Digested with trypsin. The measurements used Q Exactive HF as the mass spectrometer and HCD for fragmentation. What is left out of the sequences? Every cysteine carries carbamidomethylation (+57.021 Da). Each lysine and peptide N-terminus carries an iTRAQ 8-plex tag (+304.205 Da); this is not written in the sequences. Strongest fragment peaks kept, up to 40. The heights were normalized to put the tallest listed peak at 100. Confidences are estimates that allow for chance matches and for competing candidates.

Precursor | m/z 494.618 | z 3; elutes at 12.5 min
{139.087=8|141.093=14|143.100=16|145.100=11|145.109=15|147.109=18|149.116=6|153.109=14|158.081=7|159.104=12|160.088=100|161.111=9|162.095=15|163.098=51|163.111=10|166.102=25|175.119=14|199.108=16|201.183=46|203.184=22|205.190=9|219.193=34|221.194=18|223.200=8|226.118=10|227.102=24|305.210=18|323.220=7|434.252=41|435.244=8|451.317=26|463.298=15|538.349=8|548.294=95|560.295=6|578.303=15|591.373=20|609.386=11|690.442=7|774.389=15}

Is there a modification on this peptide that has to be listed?
None.

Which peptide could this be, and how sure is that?
ENPEVASK - very high

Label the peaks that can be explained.
b(2): 548.294
b(1): 434.252
y(1): 451.317
y(3)-H2O: 591.373
cleaved tag: 305.210
b(4): 774.389
y(3): 609.386
y(2): 538.349
y(4)-H2O: 690.442

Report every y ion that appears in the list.
y1, y2 and y3.